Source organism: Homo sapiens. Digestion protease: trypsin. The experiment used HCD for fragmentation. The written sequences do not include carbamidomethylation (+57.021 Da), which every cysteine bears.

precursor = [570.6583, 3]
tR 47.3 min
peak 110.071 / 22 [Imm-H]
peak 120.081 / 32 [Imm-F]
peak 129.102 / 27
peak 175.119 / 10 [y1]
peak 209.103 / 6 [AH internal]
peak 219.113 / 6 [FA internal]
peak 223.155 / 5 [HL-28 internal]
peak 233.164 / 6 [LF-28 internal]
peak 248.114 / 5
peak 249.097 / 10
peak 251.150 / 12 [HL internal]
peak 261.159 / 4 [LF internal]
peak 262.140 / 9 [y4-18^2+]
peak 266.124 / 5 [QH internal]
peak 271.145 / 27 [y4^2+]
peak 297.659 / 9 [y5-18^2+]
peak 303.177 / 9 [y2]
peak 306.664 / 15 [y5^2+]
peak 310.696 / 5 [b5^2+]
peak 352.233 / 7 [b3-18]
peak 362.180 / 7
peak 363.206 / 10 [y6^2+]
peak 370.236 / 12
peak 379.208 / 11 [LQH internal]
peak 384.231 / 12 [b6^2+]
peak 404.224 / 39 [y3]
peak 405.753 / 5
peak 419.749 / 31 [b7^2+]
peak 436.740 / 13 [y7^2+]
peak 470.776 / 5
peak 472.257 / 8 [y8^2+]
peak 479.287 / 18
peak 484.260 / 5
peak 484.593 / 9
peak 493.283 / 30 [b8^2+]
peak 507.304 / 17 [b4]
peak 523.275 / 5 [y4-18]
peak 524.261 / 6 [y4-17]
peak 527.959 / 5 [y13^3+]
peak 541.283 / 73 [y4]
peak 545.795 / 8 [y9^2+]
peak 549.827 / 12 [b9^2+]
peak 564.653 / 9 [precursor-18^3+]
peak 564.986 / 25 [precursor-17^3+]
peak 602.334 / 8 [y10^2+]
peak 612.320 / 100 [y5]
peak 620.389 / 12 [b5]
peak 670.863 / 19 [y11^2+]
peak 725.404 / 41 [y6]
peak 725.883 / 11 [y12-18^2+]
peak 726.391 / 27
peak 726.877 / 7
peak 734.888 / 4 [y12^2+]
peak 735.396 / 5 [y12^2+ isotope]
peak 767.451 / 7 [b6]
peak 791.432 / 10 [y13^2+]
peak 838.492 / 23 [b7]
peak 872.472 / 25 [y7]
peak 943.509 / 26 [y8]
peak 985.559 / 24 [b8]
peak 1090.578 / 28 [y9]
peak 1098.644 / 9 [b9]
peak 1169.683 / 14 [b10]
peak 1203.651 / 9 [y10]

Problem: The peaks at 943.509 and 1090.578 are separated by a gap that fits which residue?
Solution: It works out to 147.069, which fits phenylalanine (F) (residue mass 147.068).

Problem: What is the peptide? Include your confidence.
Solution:
#1 KLQHLFAFLAHTQR | 99%